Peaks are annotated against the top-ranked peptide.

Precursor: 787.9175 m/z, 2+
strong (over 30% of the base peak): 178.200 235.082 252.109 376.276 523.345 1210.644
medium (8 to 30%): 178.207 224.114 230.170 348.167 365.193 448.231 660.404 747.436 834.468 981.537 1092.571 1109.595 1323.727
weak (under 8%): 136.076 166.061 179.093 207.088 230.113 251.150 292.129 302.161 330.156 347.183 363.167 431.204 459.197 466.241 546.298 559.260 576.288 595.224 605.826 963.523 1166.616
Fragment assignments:
376.276: y1
523.345: y2
660.404: y3
747.436: y4
834.468: y5
981.537: y6
1109.595: y7
1210.644: y8
605.826: y8++
1323.727: y9
252.109: b2
365.193: b3
466.241: b4
963.523: y6-H2O
1092.571: y7-NH3
546.298: y7-H2O++
235.082: b2-NH3
347.183: b3-H2O
348.167: b3-NH3
448.231: b4-H2O
576.288: b5-H2O
224.114: a2
230.113: internal TQ
251.150: internal HL
363.167: internal QFS
459.197: internal FSSH
230.170: tag ion
Top candidate: NHLTQFSSHFK[+229.1629], 0.99
Theoretical neutral mass: 1573.8204 Da | Intensity explained: 81% | Cleavages seen: 9 of 10 | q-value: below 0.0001 | From protein: Glycogen debranching enzyme (Agl, F8VPN4) | Residues the ladder does not order: N1-H2

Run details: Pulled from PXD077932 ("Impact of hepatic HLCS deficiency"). The analysed material came from Mus musculus. The sample: run type: fraction series; material: liver; genotype: Hlcs floxed; time: 24 h fasted; tmt mix: eGFP-injected control and iCre-injected Hlcs liver knockout; fraction: 3. Proteolysis was carried out with trypsin. MS/MS on Orbitrap Fusion Lumos, fragmentation by HCD.